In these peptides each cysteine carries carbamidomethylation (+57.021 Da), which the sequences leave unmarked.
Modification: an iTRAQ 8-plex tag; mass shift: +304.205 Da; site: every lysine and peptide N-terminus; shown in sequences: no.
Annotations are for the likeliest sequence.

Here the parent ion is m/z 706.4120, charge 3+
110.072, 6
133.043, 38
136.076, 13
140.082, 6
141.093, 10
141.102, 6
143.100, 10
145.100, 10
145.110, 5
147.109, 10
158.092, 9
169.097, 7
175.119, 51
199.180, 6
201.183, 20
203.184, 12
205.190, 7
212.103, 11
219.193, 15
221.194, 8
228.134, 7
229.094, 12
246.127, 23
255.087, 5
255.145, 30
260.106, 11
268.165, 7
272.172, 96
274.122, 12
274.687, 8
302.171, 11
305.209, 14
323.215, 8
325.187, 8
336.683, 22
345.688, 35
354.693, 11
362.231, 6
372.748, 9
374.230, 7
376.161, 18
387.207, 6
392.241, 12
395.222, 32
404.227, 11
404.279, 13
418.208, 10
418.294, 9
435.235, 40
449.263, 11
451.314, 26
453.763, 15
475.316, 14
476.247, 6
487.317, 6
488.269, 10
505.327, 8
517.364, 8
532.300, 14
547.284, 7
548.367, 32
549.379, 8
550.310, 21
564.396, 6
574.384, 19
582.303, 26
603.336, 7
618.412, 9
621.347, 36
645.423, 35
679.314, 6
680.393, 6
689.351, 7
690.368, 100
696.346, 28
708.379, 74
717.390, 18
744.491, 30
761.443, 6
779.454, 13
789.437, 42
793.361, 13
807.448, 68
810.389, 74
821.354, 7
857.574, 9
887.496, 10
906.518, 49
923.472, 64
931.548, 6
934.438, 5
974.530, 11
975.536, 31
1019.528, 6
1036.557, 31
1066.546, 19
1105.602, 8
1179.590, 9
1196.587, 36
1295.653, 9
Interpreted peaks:
158.092  y1-NH3
175.119  y1
362.231  b1
475.316  b2
476.247  y4
547.284  y5
574.384  b3
645.423  b4
717.390  y7
744.491  b5
857.574  b6
887.496  y9
974.530  y10
Likeliest peptide: GLVAVITGGASGLGLATAER
Confidence in the match: probable, 90%
Molecular formula: C85[13C]7H161N26[15N]O29 | Mass error: -0.8 ppm | Backbone bonds with an ion: 12 of 19 | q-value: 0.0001 | Source protein: 3-hydroxyacyl-CoA dehydrogenase type-2 (HSD17B10, Q99714)

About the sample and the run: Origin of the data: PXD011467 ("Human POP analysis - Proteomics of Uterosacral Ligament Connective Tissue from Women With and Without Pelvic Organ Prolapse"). In terms of species, the sample is from Homo sapiens. Sample conditions: material: uterosacral ligament connective tissue. Proteins were subjected to digestion with trypsin. Measured on Q Exactive.